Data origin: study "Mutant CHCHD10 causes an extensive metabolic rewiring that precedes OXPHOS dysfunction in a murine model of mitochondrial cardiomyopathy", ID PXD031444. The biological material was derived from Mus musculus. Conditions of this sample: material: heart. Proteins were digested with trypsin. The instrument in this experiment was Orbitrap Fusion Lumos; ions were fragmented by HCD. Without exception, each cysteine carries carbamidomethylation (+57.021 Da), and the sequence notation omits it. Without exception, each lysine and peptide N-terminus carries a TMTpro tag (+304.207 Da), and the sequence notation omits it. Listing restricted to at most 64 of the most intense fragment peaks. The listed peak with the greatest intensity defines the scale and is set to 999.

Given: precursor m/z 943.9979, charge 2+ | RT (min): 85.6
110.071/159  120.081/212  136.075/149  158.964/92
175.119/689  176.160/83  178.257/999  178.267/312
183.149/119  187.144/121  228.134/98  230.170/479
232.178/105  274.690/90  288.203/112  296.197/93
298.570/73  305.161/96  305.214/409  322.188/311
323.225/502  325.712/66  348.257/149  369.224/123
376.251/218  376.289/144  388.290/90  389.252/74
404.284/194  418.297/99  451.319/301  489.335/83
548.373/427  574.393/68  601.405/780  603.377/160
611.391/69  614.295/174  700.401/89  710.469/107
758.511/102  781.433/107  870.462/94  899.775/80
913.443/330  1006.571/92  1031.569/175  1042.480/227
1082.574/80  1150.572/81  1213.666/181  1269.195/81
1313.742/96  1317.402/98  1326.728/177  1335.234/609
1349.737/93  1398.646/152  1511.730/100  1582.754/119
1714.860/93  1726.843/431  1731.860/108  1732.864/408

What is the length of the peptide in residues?
Its length is 13 residues.

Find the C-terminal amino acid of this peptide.
R, arginine.

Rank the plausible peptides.
ALNLEEGIEYEFR (confident)

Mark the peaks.
120.081 immonium F | 136.075 immonium Y | 175.119 y1 | 305.161 y2-NH3 | 305.214 cleaved tag | 322.188 y2 | 348.257 a1 | 376.251 b1 | 489.335 b2 | 603.377 b3 | 614.295 y4 | 913.443 y7 | 1031.569 b7 | 1042.480 y8 | 1398.646 y11 | 1511.730 y12

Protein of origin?
Titin (Ttn, A2ASS6), residues 25273 to 25285.

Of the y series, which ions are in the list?
y1, y2, y4, y7, y8, y11 and y12.

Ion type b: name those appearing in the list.
b1, b2, b3 and b7.

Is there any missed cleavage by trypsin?
No missed sites.